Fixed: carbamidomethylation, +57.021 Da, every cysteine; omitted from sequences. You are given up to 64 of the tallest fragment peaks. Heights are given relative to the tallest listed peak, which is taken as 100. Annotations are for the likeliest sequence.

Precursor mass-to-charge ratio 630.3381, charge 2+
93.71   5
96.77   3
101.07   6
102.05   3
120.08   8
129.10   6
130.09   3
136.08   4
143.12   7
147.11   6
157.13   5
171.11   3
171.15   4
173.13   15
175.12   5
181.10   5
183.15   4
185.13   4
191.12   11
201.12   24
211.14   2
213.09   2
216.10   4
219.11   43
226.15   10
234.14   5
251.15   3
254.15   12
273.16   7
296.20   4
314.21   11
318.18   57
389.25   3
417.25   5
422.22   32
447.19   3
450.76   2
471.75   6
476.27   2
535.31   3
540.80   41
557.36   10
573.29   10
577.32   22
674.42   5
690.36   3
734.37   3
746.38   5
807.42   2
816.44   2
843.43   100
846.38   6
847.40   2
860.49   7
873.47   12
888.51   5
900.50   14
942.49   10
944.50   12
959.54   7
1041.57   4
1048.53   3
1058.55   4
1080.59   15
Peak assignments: 175.12 (y(1)), 746.38 (y(7)), 843.43 (y(8)), 422.22 (y(8)++), 942.49 (y(9)), 471.75 (y(9)++), 1041.57 (y(10)), 219.11 (b(2)), 318.18 (b(3)), 417.25 (b(4)), 191.12 (a(2)), 389.25 (a(4)), 143.12 (VA-CO internal), 171.11 (VA internal), 254.15 (VPG internal), 296.20 (VVP internal), 101.07 (Q immonium), 102.05 (E immonium), 120.08 (F immonium)
Proposed peptide: AFVVPGSEQVAR - good, 90%
Chemical formula: C56H90N16O17 | Precursor error: -4.2 ppm | Intensity explained: 49% | Order not fixed by the main ion series: A1-F2, G6-A11

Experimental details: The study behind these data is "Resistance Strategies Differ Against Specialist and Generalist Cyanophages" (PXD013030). Sample conditions: organism: Synechococcus; treatment: cyanophage infection. Protein digestion was performed with trypsin. Precursors were fragmented using HCD; instrument: Q Exactive.